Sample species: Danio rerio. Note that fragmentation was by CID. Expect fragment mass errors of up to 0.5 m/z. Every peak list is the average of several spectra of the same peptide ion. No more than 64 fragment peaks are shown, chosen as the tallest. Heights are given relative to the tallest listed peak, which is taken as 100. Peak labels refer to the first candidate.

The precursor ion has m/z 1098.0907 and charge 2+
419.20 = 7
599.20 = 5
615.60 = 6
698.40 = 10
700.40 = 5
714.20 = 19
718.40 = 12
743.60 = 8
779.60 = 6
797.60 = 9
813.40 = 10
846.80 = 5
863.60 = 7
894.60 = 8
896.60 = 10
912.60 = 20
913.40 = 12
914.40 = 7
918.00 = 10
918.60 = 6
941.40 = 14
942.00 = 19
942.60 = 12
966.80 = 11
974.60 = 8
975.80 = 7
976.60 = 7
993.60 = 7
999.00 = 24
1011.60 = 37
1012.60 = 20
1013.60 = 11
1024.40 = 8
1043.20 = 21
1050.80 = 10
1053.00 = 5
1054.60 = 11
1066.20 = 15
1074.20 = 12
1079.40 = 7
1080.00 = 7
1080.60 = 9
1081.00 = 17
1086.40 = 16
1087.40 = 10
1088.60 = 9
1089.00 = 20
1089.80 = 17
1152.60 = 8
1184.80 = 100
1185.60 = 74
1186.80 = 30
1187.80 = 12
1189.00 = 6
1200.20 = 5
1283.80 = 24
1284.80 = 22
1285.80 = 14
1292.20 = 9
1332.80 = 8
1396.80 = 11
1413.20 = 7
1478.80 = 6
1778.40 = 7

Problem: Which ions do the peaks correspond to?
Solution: y3 (419.20), y6-18 (700.40), y6 (718.40), b9-18 (894.60), b9 (912.60), b9 isotope (913.40), y9 (974.60), b10-18 (993.60), y19^2 (999.00), b10 (1011.60), b10 isotope (1012.60), precursor-18^2 (1089.00), y11 (1184.80), y12 (1283.80), y12 isotope (1284.80), y13 (1396.80)

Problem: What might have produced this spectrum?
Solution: VVDPTTGEIVPLGAQGELMIR
Estimated probability: 0.99

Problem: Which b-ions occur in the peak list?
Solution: b9 and b10.

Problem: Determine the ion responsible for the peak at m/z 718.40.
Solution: m/z: 718.40 | Ion: y6 | Description: the last 6 residues (GELMIR), charge 1+

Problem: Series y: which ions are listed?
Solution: y3, y6, y9, y11, y12, y13 and y19.

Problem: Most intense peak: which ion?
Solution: The ion observed at m/z 1184.80 is y11. It represents the last 11 residues (PLGAQGELMIR), charge 1+.